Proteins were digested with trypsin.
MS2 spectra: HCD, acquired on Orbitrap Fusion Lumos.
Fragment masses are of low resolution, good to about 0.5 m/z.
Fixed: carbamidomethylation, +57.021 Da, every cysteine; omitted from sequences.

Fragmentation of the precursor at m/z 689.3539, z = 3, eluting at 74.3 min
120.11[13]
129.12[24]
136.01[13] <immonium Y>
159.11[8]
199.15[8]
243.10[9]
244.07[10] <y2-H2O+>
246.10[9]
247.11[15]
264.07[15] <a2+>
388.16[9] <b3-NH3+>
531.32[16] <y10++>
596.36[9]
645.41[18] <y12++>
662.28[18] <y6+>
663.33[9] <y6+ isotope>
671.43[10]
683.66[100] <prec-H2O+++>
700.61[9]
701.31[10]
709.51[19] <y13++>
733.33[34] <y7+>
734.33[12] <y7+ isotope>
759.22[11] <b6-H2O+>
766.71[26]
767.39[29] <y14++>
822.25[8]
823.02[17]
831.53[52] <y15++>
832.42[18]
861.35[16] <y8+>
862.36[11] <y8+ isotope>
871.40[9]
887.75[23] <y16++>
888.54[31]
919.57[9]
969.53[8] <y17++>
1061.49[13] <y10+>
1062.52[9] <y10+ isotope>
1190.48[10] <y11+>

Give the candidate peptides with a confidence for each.
QYLEDQVESLKASLEASR, almost certain, 99%

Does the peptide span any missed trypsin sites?
After K11; 1 in total.

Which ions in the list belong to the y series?
y6, y7, y8, y10, y11, y12, y13, y14, y15, y16 and y17.